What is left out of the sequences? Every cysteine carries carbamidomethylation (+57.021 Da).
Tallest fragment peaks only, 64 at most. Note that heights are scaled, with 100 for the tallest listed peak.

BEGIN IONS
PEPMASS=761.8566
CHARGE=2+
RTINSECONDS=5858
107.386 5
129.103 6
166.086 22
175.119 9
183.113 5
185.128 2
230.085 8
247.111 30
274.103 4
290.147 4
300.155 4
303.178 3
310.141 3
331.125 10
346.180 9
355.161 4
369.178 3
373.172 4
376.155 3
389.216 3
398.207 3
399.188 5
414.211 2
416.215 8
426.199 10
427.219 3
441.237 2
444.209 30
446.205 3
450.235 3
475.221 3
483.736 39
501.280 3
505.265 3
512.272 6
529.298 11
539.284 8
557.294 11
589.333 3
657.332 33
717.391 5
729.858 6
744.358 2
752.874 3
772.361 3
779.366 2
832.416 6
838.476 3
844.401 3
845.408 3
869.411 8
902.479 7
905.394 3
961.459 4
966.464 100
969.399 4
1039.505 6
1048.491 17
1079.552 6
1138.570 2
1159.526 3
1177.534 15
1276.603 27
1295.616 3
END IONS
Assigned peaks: b2 (247.111) | y11 (1276.603) | y9 (1048.491) | y10 (1177.534) | int. DQS (331.125) | y1 (175.119) | b3 (346.180) | precursor-CH4SO++ (729.858) | y7 (832.416) | b2-CH4SO (183.113) | y6 (717.391) | y8 (961.459) | y2 (290.147) | b4 (475.221) | y3 (389.216) | y10-H2O (1159.526) | y5 (589.333) | int. M(+15.99)VE (376.155)
Suggested sequence: VM(+15.99)VESEDQSLVDR
Conf.: near certain
Calculated monoisotopic mass: 1521.6981 Da
Mass error: +0.4 ppm
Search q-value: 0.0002
Stretches of unproven order: V1-M2, S9-L10
Likely co-fragmented peptide: IGSDALPPDPQEQR, 2+, precursor 761.88. Ions: y2 (303.178) | b4 (373.172) | b5 (444.209) | b6 (557.294) | y5 (657.332) | y6 (772.361) | y7 (869.411) | y8 (966.464) | y9 (1079.552)

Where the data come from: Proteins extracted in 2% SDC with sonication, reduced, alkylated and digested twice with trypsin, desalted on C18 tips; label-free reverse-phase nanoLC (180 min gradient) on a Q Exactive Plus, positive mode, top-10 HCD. Recorded for this sample: organism: Synechococcus; treatment: cyanophage infection. Protein digestion was performed with trypsin. The technique used to fragment the peptides was HCD.